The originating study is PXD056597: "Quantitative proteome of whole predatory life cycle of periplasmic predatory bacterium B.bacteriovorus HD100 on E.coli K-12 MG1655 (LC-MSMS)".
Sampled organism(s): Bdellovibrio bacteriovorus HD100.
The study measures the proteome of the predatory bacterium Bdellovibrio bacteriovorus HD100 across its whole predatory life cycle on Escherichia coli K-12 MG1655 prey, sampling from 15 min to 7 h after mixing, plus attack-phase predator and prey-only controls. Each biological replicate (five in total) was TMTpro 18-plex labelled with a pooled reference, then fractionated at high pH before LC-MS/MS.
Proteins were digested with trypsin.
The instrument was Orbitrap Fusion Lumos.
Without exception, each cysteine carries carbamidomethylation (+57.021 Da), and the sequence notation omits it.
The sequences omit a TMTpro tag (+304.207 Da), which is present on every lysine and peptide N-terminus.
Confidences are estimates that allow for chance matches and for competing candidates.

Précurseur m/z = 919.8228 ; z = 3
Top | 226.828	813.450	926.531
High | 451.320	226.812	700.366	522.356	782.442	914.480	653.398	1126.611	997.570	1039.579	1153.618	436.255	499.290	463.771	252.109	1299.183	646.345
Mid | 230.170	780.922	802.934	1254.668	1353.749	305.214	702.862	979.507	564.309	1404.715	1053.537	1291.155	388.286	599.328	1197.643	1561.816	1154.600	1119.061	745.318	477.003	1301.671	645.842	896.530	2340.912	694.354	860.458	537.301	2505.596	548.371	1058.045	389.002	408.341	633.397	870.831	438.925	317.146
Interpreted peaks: 451.320 y1 +K, 522.356 y2 +A, 653.398 y3 +M, 782.442 y4 +E, 1039.579 y7 +GSL, 1153.618 y8 +N, 645.842 y9^2 +H, 1404.715 y10 +N, 702.862 y10^2, 436.255 b1 +M, 537.301 b2 +T, 700.366 b3 +Y, 813.450 b4 +I, 926.531 b5 +I, 997.570 b6 +A, 1126.611 b7 +E, 1197.643 b8 +A, 1254.668 b9 +G, 1353.749 b10 +V, 694.354 y10-NH3^2, 979.507 b16-H2O^2, 252.109 internal NH, 305.214 whole tag, 646.345 y9^2 iso1
Putative peptide: MTYIIAEAGVNHNGSLEMAK
Conf.: almost certain, 99%
Runners-up: none found
Modifications: only the fixed ones
Elemental formula: C108[13C]14H199N27[15N]4O36S2
Precursor error: -0.8 ppm
Taxon: Bdellovibrio bacteriovorus
Observed mass: 2756.447 Da
Stretches of unproven order: G14-L16